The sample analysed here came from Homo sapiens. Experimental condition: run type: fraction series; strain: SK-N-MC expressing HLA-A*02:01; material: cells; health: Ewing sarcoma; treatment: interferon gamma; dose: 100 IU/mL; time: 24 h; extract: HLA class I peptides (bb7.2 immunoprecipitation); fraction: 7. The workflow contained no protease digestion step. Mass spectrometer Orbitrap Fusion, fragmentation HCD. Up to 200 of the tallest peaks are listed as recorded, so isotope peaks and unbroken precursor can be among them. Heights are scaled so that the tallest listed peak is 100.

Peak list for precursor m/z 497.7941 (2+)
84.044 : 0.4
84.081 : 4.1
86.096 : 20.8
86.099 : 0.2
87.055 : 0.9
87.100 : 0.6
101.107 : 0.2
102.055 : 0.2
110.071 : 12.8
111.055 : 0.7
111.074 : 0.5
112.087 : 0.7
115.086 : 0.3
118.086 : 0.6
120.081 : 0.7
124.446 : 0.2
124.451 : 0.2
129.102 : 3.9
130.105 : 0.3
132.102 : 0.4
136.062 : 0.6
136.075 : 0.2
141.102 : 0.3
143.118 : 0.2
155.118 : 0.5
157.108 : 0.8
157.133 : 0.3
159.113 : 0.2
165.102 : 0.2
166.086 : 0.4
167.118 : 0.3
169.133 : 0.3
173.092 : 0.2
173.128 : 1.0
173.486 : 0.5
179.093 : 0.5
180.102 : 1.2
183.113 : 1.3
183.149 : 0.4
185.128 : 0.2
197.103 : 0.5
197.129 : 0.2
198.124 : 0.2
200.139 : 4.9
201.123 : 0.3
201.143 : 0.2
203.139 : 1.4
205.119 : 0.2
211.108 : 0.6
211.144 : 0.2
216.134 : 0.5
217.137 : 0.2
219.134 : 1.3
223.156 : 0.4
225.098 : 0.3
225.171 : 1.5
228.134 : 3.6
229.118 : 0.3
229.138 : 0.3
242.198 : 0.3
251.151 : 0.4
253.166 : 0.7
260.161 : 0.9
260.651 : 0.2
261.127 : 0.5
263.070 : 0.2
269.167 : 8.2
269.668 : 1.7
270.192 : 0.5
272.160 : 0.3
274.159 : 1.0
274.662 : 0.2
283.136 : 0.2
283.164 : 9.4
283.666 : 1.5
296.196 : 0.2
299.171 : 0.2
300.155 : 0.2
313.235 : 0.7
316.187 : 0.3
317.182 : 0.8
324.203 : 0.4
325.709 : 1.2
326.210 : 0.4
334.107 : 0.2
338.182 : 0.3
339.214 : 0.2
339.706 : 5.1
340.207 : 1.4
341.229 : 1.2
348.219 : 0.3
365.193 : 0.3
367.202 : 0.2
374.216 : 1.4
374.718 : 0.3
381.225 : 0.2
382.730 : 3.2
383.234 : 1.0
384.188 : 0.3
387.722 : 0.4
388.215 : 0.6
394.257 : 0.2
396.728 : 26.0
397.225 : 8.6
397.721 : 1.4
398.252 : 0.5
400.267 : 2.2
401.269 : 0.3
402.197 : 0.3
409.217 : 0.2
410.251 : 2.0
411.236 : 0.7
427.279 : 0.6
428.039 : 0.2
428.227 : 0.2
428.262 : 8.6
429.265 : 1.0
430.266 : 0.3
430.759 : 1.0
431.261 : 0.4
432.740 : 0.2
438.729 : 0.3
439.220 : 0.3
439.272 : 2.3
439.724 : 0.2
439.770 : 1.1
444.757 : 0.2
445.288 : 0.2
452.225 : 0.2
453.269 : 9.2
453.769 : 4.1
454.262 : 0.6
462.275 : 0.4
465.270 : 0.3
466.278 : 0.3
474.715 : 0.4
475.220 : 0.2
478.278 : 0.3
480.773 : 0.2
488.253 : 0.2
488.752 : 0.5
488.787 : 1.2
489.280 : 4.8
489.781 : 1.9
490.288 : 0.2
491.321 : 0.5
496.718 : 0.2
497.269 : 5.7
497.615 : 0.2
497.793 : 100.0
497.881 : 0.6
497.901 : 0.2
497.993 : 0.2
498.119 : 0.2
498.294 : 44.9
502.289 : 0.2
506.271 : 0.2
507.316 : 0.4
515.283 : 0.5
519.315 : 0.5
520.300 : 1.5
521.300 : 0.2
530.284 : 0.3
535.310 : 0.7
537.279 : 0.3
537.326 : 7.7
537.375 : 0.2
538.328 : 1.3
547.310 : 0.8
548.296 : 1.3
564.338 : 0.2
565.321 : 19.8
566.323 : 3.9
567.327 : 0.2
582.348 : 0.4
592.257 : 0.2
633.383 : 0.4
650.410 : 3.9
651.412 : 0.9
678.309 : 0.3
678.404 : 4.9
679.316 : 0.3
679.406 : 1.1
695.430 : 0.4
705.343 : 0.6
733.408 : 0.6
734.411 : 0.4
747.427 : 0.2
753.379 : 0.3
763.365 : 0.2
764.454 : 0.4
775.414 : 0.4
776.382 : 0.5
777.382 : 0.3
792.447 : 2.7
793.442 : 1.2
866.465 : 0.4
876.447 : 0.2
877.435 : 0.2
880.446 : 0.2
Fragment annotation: 86.096 (immonium L/I) | 87.055 (immonium N) | 87.100 (immonium L/I isotope) | 110.071 (immonium H) | 111.074 (immonium H isotope) | 112.087 (immonium R-NH3) | 185.128 (y2-H2O) | 197.103 (SH-CO internal) | 200.139 (LN-CO internal) | 201.143 (LN-CO internal isotope) | 203.139 (y2) | 223.156 (HL-CO internal) | 225.098 (SH internal) | 228.134 (LN internal) | 229.138 (LN internal isotope) | 242.198 (a2) | 251.151 (HL internal) | 253.166 (b2-NH3) | 270.192 (b2) | 272.160 (LAS internal) | 274.159 (b5-H2O 2+) | 274.662 (b5-H2O 2+ isotope) | 283.164 (b5 2+) | 283.666 (b5 2+ isotope) | 299.171 (y3-H2O) | 300.155 (y3-NH3) | 313.235 (a3) | 317.182 (y3) | 324.203 (b3-NH3) | 338.182 (SHL internal) | 339.706 (b6 2+) | 340.207 (b6 2+ isotope) | 341.229 (b3) | 365.193 (HLN internal) | 387.722 (b7-H2O 2+) | 388.215 (b7-NH3 2+) | 396.728 (b7 2+) | 397.225 (b7 2+ isotope) | 400.267 (a4) | 401.269 (a4 isotope) | 409.217 (LASH internal) | 410.251 (b4-H2O) | 411.236 (b4-NH3) | 428.262 (b4) | 429.265 (b4 isotope) | 430.266 (b4 2nd isotope) | 444.757 (b8-NH3 2+) | 452.225 (SHLN internal) | 453.269 (b8 2+) | 453.769 (b8 2+ isotope) | 478.278 (HLNL internal) | 488.787 (precursor-H2O 2+) | 489.280 (precursor-NH3 2+) | 489.781 (precursor-NH3 2+ isotope) | 490.288 (precursor-NH3 2+ 2nd isotope) | 497.793 (precursor 2+) | 537.326 (a5) | 538.328 (a5 isotope) | 547.310 (b5-H2O) | 548.296 (b5-NH3) | 565.321 (b5) | 566.323 (b5 isotope) | 567.327 (b5 2nd isotope) | 650.410 (a6) | 651.412 (a6 isotope) | 678.404 (b6) | 679.406 (b6 isotope) | 764.454 (a7) | 775.414 (b7-NH3) | 792.447 (b7)
Best candidate: RLASHLNLA, probability 0.99
Mods: none
Chemical formula: C43H75N15O12
Calculated monoisotopic mass: 993.5720 Da
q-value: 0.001
Species: Homo sapiens
Stretches of unproven order: R1-L2